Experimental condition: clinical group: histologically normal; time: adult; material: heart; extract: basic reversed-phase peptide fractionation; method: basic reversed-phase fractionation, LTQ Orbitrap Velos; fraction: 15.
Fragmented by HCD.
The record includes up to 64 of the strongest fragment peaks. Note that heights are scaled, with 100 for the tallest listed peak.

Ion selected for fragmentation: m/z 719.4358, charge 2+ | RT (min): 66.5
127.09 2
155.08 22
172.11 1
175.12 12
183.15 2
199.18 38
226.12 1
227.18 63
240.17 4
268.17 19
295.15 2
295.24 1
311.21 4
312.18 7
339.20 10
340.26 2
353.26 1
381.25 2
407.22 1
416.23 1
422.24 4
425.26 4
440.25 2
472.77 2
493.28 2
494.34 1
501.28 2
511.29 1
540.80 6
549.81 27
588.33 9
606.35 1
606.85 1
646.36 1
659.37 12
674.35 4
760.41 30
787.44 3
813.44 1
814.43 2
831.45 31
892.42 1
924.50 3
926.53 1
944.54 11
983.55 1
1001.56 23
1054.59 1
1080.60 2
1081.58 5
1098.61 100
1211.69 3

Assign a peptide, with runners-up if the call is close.
1) LLIPGLATAYIHR, confident

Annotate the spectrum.
y1 = 175.12 | y2 = 312.18 | y3 = 425.26 | y4 = 588.33 | y5 = 659.37 | y6 = 760.41 | y7 = 831.45 | y7++ = 416.23 | y8 = 944.54 | y8++ = 472.77 | y9 = 1001.56 | y9++ = 501.28 | y10 = 1098.61 | y10++ = 549.81 | y11 = 1211.69 | y11++ = 606.35 | b2 = 227.18 | b3 = 340.26 | b5 = 494.34 | y2-NH3 = 295.15 | y7-H2O = 813.44 | y7-NH3 = 814.43 | y7-H2O++ = 407.22 | y8-H2O = 926.53 | y9-H2O = 983.55 | y10-H2O = 1080.60 | y10-NH3 = 1081.58 | y10-H2O++ = 540.80 | a2 = 199.18 | internal PG-CO = 127.09 | internal PG = 155.08 | internal IPG = 268.17 | internal PGLA = 339.20 | internal LIPG = 381.25 | internal PGLAT = 440.25 | internal PGLATA = 511.29 | y11++ isotope = 606.85

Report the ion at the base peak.
Ion y10 is the peak at m/z 1098.61: the last 10 residues (PGLATAYIHR), charge 1+.